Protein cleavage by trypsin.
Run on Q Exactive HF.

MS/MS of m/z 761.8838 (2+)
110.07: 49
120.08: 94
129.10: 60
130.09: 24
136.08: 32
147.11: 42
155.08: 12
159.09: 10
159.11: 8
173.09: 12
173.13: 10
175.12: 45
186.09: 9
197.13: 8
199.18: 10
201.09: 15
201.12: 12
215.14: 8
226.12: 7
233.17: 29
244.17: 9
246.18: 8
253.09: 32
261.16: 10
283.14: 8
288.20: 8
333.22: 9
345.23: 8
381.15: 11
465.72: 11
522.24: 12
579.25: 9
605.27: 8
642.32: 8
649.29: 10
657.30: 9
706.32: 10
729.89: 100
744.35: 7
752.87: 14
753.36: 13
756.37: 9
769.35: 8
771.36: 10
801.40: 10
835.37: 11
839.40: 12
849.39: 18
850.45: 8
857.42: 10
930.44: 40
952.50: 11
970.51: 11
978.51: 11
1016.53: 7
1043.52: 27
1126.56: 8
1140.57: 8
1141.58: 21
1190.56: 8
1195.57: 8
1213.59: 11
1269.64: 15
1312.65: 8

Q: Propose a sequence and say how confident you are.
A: (pyro)-QLREYQELM(ox)SVK
Estimated probability: 0.99

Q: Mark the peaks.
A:
- precursor-CH4SO++, 729.89
- y1-H2O, 129.10
- y1, 147.11
- b7, 930.44
- imm(Y), 136.08
- b8, 1043.52
- y1-NH3, 130.09
- precursor-H2O++, 752.87
- precursor-NH3++, 753.36
- b10-CH4SO, 1213.59
- b7++, 465.72
- b6, 801.40
- y3, 333.22
- b9, 1190.56
- a2, 197.13
- y2, 246.18
- b9-CH4SO, 1126.56

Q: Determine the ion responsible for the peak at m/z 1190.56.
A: Ion: b9. m/z: 1190.56. Corresponds to the first 9 residues (QLREYQELM), charge 1+.

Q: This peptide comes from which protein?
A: Keratin, type II cytoskeletal 7 (KRT7, P08729), residues 371 to 382.

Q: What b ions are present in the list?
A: b6, b7, b8 and b9.